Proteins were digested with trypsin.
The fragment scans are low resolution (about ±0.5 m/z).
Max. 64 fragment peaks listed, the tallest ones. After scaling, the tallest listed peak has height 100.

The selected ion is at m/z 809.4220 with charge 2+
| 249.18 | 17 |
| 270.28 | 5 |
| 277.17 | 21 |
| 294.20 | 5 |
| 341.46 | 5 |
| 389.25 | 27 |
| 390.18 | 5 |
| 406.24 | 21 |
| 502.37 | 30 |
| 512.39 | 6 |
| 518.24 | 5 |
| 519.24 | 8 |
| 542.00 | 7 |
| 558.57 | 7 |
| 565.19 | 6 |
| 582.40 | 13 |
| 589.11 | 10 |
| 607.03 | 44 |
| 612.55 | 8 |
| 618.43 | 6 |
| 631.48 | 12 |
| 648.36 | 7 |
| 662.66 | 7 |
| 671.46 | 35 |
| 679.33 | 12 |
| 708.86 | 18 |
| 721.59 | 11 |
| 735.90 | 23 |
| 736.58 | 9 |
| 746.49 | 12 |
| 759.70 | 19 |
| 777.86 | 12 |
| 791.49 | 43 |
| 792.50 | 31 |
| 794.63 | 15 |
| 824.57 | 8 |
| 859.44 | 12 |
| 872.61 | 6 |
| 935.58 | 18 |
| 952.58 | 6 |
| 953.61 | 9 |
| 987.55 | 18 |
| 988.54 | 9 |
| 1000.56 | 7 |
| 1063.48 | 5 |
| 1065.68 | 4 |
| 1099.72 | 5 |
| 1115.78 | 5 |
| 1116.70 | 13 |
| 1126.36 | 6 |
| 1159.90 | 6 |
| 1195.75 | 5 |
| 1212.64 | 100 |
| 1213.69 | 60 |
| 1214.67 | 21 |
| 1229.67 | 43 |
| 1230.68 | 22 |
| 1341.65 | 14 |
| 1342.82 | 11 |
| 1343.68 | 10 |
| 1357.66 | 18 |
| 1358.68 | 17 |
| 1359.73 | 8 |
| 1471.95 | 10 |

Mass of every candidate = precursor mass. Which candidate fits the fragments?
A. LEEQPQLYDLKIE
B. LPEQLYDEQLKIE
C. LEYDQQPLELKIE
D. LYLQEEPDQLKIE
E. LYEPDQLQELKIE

Pick E, LYEPDQLQELKIE. Number of matched b and y ions: 7 for A, 11 for B, 12 for C, 13 for D and 23 for E.

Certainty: 99%
Assignments: 249.18: a2; 277.17: b2; 389.25: y3; 390.18: y3+i; 406.24: b3; 502.37: y4; 558.57: y9^2; 607.03: y10^2; 618.43: b5; 631.48: y5; 671.46: y11^2; 735.90: b12^2; 746.49: b6; 859.44: b7; 872.61: y7; 987.55: b8; 988.54: b8+i; 1000.56: y8; 1115.78: y9; 1116.70: b9; 1195.75: y10-NH3; 1212.64: y10; 1213.69: y10+i; 1229.67: b10; 1230.68: b10+i; 1341.65: y11; 1342.82: y11+i; 1357.66: b11; 1358.68: b11+i